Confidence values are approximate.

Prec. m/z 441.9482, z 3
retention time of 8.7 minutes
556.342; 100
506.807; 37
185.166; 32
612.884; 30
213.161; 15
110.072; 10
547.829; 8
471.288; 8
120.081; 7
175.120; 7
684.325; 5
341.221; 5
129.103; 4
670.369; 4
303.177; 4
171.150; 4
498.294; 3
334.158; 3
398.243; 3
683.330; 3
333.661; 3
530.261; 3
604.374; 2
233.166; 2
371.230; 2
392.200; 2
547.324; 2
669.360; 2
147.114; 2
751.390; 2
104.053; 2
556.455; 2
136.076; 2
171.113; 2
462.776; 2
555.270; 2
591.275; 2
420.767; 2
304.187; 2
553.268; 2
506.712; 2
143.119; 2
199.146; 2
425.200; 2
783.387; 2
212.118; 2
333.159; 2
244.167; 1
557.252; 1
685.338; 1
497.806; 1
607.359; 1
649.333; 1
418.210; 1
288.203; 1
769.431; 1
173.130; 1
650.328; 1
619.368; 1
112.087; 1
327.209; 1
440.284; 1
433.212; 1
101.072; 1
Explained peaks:
* 175.120 = y(1) +R
* 288.203 = y(2) +L
* 420.767 = y(7)++
* 471.288 = y(8)++ +T
* 506.807 = y(9)++ +A
* 556.342 = y(10)++ +V
* 371.230 = y(10)+++
* 612.884 = y(11)++ +L
* 213.161 = b(2) +VL
* 462.776 = y(8)-NH3++
* 497.806 = y(9)-H2O++
* 498.294 = y(9)-NH3++
* 547.829 = y(10)-NH3++
* 604.374 = y(11)-NH3++
* 185.166 = a(2)
* 143.119 = VA-CO internal
* 171.113 = VA internal
* 112.087 = imm R-NH3
Putative IDs:
1. VLVATGRKPNLR: 99%
Modifications: none | Chemical formula: C58H106N20O15 | Precursor error: +6.1 ppm | Taxon: Acididesulfobacillus acetoxydans | Measured neutral mass: 1322.823 Da

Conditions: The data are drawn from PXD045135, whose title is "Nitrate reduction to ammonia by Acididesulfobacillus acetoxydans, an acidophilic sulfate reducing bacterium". Species sampled: Acididesulfobacillus acetoxydans. Conditions of this sample: strain: DSM 29876; material: cells; medium: anoxic basal medium with glycerol and yeast extract; time: mid-exponential phase; treatment: nitrate as electron acceptor (20 mM nitrate). The proteins underwent trypsin digestion. Acquired on Orbitrap Exploris 480 with HCD.